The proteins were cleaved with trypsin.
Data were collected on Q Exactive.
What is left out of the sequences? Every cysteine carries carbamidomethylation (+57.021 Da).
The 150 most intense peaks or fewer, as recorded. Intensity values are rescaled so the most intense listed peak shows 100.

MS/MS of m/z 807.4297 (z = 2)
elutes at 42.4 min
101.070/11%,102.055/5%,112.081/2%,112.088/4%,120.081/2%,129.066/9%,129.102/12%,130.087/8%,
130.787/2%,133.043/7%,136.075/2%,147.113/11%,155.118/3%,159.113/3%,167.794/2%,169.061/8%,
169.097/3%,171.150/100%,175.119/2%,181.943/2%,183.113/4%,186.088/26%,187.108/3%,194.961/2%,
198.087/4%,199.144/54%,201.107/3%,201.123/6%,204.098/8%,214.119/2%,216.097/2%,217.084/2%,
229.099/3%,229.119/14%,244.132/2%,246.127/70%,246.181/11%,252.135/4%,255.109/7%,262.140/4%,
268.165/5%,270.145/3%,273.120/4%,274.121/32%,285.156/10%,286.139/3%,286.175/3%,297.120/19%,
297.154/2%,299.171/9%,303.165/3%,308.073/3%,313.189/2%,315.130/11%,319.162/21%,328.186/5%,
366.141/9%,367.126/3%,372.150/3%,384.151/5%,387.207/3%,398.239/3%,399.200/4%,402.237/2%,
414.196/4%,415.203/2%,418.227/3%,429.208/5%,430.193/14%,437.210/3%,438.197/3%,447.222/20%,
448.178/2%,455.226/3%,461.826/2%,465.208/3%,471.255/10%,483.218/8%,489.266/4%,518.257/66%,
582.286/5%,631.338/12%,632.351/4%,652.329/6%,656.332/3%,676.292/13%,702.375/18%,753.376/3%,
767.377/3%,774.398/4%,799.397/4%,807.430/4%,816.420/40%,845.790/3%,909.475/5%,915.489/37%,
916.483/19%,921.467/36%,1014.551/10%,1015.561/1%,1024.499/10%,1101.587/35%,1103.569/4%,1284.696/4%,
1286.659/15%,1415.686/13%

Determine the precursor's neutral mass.
The expression (m/z − 1.00728) × 2 evaluates to 1612.845 Da.

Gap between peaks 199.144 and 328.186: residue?
The peaks are 129.042 apart, matching glutamate (E) with residue mass 129.043.

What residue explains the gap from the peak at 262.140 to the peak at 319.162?
The gap comes to 57.022. The residue that fits is glycine (G), residue mass 57.021.

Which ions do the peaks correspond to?
147.11: y1; 262.14: y2; 319.16: y3; 447.22: y4; 518.26: y5; 631.34: y6; 702.38: y7; 816.42: y8; 915.49: y9; 1014.55: y10; 1101.59: y11; 1286.66: y13; 199.14: b2; 328.19: b3; 129.10: y1-H2O; 130.09: y1-NH3; 244.13: y2-H2O; 429.21: y4-H2O; 430.19: y4-NH3; 799.40: y8-NH3; 582.29: b6-H2O; 171.15: a2; 807.43: p^2+; 159.11: int SV-CO; 169.10: int SV-H2O; 186.09: int GQ; 187.11: int SV; 198.09: int QS-H2O; 201.12: int VE-CO; 214.12: int VN; 216.10: int QS; 229.12: int VE; 255.11: int GQS-H2O; 268.17: int SVV-H2O; 273.12: int GQS; 285.16: int VNA; 286.14: int VEG; 286.18: int SVV; 297.12: int EGQ-H2O; 299.17: int NAI; 313.19: int VVN; 315.13: int EGQ; 372.15: int AQGD; 398.24: int VNAI; 414.20: int VEGQ; 101.07: imm Q; 102.06: imm E; 415.20: int VEGQ iso1; 1015.56: y10 iso1

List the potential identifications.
{"VVEGQSVVNAIAQGDK": "secure, 99%"}
Probable second peptide in the scan: CILCM[Oxidation]PATYAGDVK, charge 2, m/z 807.87; its peaks: 246.18: y2; 274.12: b2; 387.21: b3; 418.23: y4; 489.27: y5; 652.33: y6; 753.38: y7; 921.47: y9